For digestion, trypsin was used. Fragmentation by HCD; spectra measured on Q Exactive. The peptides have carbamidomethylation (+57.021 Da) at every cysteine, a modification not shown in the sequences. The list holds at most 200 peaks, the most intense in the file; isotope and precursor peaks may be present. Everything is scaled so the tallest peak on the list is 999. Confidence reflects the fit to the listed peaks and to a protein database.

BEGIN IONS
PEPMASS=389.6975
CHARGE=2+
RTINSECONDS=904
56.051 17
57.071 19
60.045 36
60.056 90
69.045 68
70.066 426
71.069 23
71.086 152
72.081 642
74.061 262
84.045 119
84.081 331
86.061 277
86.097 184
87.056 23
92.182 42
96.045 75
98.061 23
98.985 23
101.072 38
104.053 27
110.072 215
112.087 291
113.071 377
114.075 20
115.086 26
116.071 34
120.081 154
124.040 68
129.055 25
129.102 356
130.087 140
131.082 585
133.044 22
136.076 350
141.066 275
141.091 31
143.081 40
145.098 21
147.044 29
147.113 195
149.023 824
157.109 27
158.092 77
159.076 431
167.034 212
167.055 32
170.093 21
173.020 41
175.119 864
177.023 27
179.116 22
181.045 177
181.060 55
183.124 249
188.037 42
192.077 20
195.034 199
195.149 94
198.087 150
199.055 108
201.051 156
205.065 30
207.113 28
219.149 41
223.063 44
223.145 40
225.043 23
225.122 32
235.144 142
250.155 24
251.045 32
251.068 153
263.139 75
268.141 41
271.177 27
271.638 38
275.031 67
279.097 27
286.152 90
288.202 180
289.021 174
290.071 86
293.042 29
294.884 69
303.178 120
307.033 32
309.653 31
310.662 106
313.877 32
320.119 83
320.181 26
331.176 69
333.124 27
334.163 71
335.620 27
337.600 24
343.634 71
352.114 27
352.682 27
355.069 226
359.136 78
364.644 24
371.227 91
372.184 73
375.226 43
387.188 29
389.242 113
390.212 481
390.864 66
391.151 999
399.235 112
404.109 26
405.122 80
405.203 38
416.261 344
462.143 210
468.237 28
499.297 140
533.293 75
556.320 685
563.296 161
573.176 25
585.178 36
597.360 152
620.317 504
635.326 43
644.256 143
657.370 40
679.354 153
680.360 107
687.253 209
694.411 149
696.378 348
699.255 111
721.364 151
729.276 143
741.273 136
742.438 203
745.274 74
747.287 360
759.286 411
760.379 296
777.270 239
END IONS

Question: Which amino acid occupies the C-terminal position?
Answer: The residue is arginine (R).

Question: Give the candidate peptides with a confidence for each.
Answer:
1. GTGM[Oxidation]QIR (prob. 0.99)

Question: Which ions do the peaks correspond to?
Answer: {"175.119": "y(1)", "288.202": "y(2)", "416.261": "y(3)", "563.296": "y(4)", "620.317": "y(5)", "310.662": "y(5)(2+)", "721.364": "y(6)", "159.076": "b(2)", "157.109": "y(1)-H2O", "158.092": "y(1)-NH3", "271.177": "y(2)-NH3", "399.235": "y(3)-NH3", "499.297": "y(4)-CH4SO", "556.320": "y(5)-CH4SO", "657.370": "y(6)-CH4SO", "141.066": "b(2)-H2O", "198.087": "b(3)-H2O", "131.082": "a(2)", "333.124": "int(GM[Oxidation]Q)", "74.061": "T immonium", "84.045": "Q-NH3 immonium", "86.097": "L/I immonium", "101.072": "Q immonium", "104.053": "M immonium", "112.087": "R-NH3 immonium"}

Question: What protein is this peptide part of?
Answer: DnaJ homolog subfamily A member 1 (DNAJA1, P31689), residues 155 to 161.

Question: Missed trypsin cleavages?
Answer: No.